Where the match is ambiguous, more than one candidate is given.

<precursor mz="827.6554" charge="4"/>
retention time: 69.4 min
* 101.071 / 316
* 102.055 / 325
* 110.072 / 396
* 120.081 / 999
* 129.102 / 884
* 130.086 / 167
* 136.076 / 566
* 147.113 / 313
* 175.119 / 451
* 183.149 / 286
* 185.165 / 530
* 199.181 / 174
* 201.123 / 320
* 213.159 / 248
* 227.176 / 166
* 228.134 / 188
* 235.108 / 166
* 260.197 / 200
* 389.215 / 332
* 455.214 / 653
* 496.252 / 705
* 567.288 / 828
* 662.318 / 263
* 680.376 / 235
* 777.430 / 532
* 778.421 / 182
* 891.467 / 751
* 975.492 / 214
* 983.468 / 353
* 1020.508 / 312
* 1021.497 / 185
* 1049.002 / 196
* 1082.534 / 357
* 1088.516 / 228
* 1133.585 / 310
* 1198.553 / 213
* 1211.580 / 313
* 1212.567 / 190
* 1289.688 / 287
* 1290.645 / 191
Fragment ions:
ion	m/z
y1	175.119
y4	496.252
y5	567.288
y6	680.376
y7	777.430
y7++	389.215
y9	891.467
y10	1020.508
y11	1133.585
y13	1289.688
y19++	975.492
y20++	1049.002
b2	213.159
b9	983.468
b10	1082.534
b11	1211.580
a2	185.165
internal SF	235.108
immonium Q	101.071
immonium E	102.055
immonium H	110.072
immonium F	120.081
immonium Y	136.076
Match: IVNNGHSFNVEFDSSQDKGVLEGGPLAGTYR (0.90)
PTMs: none
Calculated monoisotopic mass: 3306.5905 Da
Explained intensity: 67%
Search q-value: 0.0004
Protein: Carbonic anhydrase (CA2, A0A8D0JUY7)
Taxon: Sus scrofa
Neutral mass: 3306.592 Da
Stretches of unproven order: I1-V2, N3-N9, D13-K18, G19-V20, G28-Y30

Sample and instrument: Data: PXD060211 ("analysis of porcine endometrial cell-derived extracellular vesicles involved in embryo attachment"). The analysed material came from Sus scrofa domesticus. Recorded for this sample: strain: primary endometrial cells; material: extracellular vesicles from cell culture medium; medium: DMEM without fetal bovine serum. The digesting enzyme was trypsin. The peptides were measured on Q Exactive.